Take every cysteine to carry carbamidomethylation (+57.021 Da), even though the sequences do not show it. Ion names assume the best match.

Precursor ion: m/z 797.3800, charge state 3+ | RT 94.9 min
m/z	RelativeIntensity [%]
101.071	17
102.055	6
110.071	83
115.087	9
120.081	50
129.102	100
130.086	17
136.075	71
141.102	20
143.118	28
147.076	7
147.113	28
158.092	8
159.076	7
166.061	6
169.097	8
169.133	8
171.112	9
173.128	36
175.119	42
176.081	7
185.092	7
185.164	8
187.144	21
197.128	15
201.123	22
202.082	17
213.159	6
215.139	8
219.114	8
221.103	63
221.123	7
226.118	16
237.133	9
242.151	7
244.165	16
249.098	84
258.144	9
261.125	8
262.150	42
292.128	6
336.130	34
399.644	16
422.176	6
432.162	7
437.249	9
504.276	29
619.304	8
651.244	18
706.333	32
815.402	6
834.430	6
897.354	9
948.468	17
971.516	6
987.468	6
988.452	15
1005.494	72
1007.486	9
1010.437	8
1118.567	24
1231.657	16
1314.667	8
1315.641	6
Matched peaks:
  101.071 Q immonium
  102.055 E immonium
  110.071 H immonium
  158.092 y1-NH3
  175.119 y1
  262.150 y2
  399.644 b7-H2O^2
  504.276 y4
  619.304 y5
  706.333 y6
  834.430 y7
  897.354 b8-H2O
  948.468 y8
  987.468 y9-H2O
  988.452 y9-NH3
  1005.494 y9
  1010.437 b9-H2O
  1118.567 y10
  1231.657 y11
Leading candidate: (+43.01)-QHSSSN(+0.98)MVIMLIGNKSDLESR [0.75] / (+43.01)-QHSSSNMVIMLIGNKSDLESR via the M+1 peak [0.10]
From protein: Ras-related protein Rab-2B (RAB2B, Q8WUD1) | Position in protein: 106-126 | Organism: Homo sapiens | Measured neutral mass: 2389.118 Da

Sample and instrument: This sample is of Homo sapiens origin. Experimental condition: strain: HUVEC (primary human umbilical vein endothelial cells); material: endothelial cells; treatment: interleukin 1-beta; extract: cytoplasmic fraction; method: Q Exactive, data-dependent acquisition, label-free. The digest was prepared with trypsin. How were the ions fragmented? By HCD.